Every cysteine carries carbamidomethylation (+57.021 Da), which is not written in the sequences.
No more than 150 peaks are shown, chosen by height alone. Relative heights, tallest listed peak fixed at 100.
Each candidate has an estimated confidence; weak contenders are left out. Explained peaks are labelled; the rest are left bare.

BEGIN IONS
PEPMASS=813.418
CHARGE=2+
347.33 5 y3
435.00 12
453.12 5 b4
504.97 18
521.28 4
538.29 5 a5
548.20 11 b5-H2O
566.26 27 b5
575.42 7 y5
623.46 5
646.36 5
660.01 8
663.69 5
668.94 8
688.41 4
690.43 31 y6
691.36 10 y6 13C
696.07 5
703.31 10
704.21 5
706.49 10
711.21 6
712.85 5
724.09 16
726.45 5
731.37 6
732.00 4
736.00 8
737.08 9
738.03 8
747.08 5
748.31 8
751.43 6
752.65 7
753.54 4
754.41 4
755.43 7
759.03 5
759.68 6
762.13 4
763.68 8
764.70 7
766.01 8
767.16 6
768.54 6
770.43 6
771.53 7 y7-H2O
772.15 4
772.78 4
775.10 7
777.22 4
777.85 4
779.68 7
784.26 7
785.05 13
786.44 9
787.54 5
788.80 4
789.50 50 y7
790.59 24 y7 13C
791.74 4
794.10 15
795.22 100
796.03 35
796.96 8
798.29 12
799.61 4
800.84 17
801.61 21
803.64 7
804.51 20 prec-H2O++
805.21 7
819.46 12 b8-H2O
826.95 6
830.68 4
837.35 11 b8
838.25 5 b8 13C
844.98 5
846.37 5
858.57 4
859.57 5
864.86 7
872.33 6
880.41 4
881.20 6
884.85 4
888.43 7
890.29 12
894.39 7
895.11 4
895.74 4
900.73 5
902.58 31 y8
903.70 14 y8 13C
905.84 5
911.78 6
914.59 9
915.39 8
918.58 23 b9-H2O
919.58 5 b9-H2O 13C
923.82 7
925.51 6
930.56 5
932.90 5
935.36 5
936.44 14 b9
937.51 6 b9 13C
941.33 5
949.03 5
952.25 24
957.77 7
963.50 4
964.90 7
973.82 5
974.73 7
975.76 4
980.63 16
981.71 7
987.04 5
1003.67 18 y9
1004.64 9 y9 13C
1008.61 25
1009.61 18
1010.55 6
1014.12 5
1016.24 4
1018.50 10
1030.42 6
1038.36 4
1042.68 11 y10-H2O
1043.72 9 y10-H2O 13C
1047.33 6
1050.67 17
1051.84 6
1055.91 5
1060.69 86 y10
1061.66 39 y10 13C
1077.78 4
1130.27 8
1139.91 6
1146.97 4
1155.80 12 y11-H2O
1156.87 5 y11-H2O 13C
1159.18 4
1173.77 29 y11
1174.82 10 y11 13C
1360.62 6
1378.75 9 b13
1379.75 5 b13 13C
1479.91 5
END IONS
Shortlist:
1. DSSYLGTLVDDLVTK 99%
Mods: none; Theoretical neutral mass: 1624.8196 Da; Share of listed intensity explained: 37%; Source protein: tRNA uridine 5-carboxymethylaminomethyl modification enzyme C-terminal subdomain domain-containing protein (CHLRE_10g428678v5, A0A2K3D9P2); Order not fixed by the main ion series: D1-Y4, D11-L12, T14-K15

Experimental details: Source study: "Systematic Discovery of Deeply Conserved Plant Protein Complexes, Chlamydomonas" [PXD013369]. The biological material was derived from Chlamydomonas reinhardtii. Sample conditions: run type: fraction series; strain: UTEX 2337 (cell wall-less); material: whole cells; extract: nuclear extract (CelLytic PN kit); method: size exclusion fractionation (BioSep-SEC-s4000), Orbitrap Fusion; fraction: 27. The peptides result from digestion with trypsin. MS2 resolution: low (0.5 m/z tolerance).